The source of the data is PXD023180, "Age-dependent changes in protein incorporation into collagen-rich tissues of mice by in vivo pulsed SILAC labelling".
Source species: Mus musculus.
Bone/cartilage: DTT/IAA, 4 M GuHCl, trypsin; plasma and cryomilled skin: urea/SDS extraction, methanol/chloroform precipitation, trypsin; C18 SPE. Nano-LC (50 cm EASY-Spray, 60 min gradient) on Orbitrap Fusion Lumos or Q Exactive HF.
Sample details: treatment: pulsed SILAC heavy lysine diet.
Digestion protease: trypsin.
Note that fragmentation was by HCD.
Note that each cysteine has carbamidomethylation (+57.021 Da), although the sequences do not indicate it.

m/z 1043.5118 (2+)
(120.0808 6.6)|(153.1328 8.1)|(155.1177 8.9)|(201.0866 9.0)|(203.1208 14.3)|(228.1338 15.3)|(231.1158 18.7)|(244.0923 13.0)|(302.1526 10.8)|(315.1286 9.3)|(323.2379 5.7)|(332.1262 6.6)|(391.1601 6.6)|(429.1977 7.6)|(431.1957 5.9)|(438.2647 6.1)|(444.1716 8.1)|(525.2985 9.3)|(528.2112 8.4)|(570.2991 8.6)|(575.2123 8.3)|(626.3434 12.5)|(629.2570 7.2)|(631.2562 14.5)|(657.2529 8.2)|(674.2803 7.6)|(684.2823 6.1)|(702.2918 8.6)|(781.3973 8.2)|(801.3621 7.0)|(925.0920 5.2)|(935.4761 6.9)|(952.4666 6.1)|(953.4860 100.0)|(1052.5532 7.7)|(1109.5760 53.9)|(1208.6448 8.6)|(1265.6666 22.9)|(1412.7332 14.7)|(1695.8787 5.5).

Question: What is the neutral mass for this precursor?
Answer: 2085.009 Da, i.e. (m/z − 1.00728) × 2.

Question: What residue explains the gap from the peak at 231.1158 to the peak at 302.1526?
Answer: The gap equals 71.0368 and corresponds to alanine (A), which has a residue mass of 71.0371.

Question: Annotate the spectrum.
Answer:
| m/z | ion |
|---|---|
| 120.0808 | immonium F |
| 153.1328 | y1 |
| 201.0866 | internal AE |
| 203.1208 | a2 |
| 231.1158 | b2 |
| 244.0923 | internal EN |
| 302.1526 | b3 |
| 315.1286 | internal AEN |
| 323.2379 | y3 |
| 332.1262 | internal MAE |
| 391.1601 | internal NEF |
| 429.1977 | internal PTET |
| 431.1957 | b4 |
| 438.2647 | y4 |
| 444.1716 | internal AENE |
| 525.2985 | y5 |
| 528.2112 | b5-NH3 |
| 626.3434 | y6 |
| 631.2562 | internal PTETSD |
| 657.2529 | b6-NH3 |
| 674.2803 | b6 |
| 935.4761 | y9-H2O |
| 953.4860 | y9 |
| 1052.5532 | y10 |
| 1109.5760 | y11 |
| 1208.6448 | y12 |
| 1265.6666 | y13 |
| 1412.7332 | y14 |

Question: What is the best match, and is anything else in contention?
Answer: VMAENEFGVGVPTETSDAVK(+6.02) 99%

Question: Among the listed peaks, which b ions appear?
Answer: b2, b3, b4 and b6.

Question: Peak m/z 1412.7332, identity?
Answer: m/z 1412.7332, ion y14, the last 14 residues (FGVGVPTETSDAVK), charge 1+.